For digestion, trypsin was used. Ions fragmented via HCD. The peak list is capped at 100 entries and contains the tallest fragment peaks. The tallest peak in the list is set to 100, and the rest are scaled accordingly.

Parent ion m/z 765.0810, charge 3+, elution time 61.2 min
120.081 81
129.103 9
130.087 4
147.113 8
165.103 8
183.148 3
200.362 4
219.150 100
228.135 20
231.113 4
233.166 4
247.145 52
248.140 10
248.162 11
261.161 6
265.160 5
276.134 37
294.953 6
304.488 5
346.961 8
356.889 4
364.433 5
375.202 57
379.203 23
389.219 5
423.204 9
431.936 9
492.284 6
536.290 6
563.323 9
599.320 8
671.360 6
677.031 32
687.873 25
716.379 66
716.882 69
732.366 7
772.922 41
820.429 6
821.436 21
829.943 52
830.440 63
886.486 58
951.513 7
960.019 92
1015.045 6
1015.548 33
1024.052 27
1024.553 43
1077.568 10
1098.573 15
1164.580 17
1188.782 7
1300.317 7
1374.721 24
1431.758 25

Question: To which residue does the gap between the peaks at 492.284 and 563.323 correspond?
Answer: For a gap of 71.039, the match is alanine (A), with residue mass 71.037.

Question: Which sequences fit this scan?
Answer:
* VFQFLNLGPLSEKQEALMTK [very strong]

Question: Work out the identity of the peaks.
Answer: 219.150 (a2), 960.019 (y17(2+)), 120.081 (immonium F), 716.882 (y13(2+) 13C), 716.379 (y13(2+)), 830.440 (y15(2+) 13C), 886.486 (y16(2+)), 375.202 (b3), 829.943 (y15(2+)), 247.145 (b2), 1024.553 (y18(2+) 13C), 772.922 (y14(2+)), 276.134 (internal-FQ), 1015.548 (y18-NH3(2+)), 1024.052 (y18(2+)), 1431.758 (y13), 687.873 (y12(2+)), 1374.721 (y12), 379.203 (y3), 821.436 (y15-NH3(2+)), 228.135 (internal-LN), 1164.580 (y10), 248.162 (y2), 248.140 (internal-FQ-CO), 1077.568 (y9), 423.204 (internal-FQF), 129.103 (y1-H2O), 563.323 (y5), 147.113 (y1), 951.513 (y17-NH3(2+)), 732.366 (b6-NH3), 492.284 (y4), 820.429 (y7), 1015.045 (b18-NH3(2+)), 536.290 (internal-FQFL), 261.161 (internal-FL), 389.219 (internal-QFL), 130.087 (y1-NH3), 233.166 (internal-FL-CO)

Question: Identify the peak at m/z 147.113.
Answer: You are looking at y1 at m/z 147.113, which corresponds to the last residue (K), charge 1+.